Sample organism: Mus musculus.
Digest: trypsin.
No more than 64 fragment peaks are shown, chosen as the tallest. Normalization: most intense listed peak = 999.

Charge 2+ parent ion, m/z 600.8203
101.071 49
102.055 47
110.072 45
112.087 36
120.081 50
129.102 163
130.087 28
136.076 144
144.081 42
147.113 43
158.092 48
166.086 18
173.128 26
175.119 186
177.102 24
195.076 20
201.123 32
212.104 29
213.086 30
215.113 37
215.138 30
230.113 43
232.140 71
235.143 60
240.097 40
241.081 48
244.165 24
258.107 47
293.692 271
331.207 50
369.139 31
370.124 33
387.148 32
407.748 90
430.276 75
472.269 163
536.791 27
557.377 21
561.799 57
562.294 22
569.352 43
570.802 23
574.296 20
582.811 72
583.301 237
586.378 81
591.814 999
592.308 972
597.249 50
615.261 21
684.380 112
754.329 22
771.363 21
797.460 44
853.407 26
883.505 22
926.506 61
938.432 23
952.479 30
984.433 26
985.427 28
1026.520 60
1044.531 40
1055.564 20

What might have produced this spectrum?
QEEIDRVVGR (confidence 99%)

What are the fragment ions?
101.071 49 a1
102.055 47 E immonium
110.072 45 n/a
112.087 36 R-NH3 immonium
120.081 50 n/a
129.102 163 n/a
130.087 28 n/a
136.076 144 n/a
144.081 42 n/a
147.113 43 n/a
158.092 48 y1-NH3
166.086 18 n/a
173.128 26 n/a
175.119 186 y1
177.102 24 n/a
195.076 20 n/a
201.123 32 n/a
212.104 29 n/a
213.086 30 n/a
215.113 37 y2-NH3
215.138 30 n/a
230.113 43 a2
232.140 71 y2
235.143 60 n/a
240.097 40 b2-H2O
241.081 48 b2-NH3
244.165 24 n/a
258.107 47 b2
293.692 271 y5^2
331.207 50 y3
369.139 31 b3-H2O
370.124 33 b3-NH3
387.148 32 b3
407.748 90 y7^2
430.276 75 y4
472.269 163 y8^2
536.791 27 y9^2
557.377 21 n/a
561.799 57 n/a
562.294 22 n/a
569.352 43 y5-NH3
570.802 23 n/a
574.296 20 n/a
582.811 72 n/a
583.301 237 n/a
586.378 81 y5
591.814 999 parent-H2O^2
592.308 972 parent-NH3^2
597.249 50 b5-H2O
615.261 21 b5
684.380 112 y6-NH3
754.329 22 b6-NH3
771.363 21 b6
797.460 44 y7-NH3
853.407 26 b7-NH3
883.505 22 n/a
926.506 61 y8-NH3
938.432 23 n/a
952.479 30 b8-NH3
984.433 26 n/a
985.427 28 n/a
1026.520 60 b9
1044.531 40 n/a
1055.564 20 n/a

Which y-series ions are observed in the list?
y1, y2, y3, y4, y5, y7, y8 and y9.

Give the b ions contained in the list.
b2, b3, b5, b6 and b9.

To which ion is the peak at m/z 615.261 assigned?
Peak m/z 615.261 -> b5: the first 5 residues (QEEID), charge 1+.